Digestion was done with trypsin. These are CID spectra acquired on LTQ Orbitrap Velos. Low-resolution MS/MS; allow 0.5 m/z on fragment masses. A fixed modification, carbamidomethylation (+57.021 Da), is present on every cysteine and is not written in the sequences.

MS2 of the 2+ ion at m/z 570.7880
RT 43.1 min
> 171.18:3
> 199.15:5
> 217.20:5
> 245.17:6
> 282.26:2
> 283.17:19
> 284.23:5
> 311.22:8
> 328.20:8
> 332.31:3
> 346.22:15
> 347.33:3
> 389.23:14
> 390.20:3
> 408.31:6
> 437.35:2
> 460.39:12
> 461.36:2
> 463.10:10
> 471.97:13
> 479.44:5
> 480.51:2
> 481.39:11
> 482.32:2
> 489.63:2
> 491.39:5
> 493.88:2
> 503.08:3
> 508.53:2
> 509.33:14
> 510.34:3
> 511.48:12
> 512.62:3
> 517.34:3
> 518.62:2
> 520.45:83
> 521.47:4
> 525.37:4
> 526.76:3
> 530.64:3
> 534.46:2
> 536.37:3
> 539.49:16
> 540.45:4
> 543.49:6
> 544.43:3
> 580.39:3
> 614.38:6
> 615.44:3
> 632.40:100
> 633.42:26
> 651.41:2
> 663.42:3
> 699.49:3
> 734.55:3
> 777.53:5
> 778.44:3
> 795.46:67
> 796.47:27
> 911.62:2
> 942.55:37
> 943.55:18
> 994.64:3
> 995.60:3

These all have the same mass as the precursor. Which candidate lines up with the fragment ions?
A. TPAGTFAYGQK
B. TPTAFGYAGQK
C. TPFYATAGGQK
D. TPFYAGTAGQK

C; TPFYATAGGQK. Looking at matched b and y ions, we get 7 for A, 8 for B, 13 for C and 11 for D.

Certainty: 99%
Matched peaks:
* 171.18 = a2+
* 199.15 = b2+
* 328.20 = b3-H2O+
* 332.31 = y3+
* 346.22 = b3+
* 389.23 = y4+
* 390.20 = y4+ M+1
* 460.39 = y5+
* 461.36 = y5+ M+1
* 471.97 = y9++
* 481.39 = a4+
* 509.33 = b4+
* 510.34 = b4+ M+1
* 511.48 = y10-H2O++
* 520.45 = y10++
* 580.39 = b5+
* 614.38 = y7-H2O+
* 632.40 = y7+
* 633.42 = y7+ M+1
* 663.42 = b6-H2O+
* 777.53 = y8-H2O+
* 795.46 = y8+
* 796.47 = y8+ M+1
* 942.55 = y9+
* 943.55 = y9+ M+1
* 994.64 = b10+
* 995.60 = b10+ M+1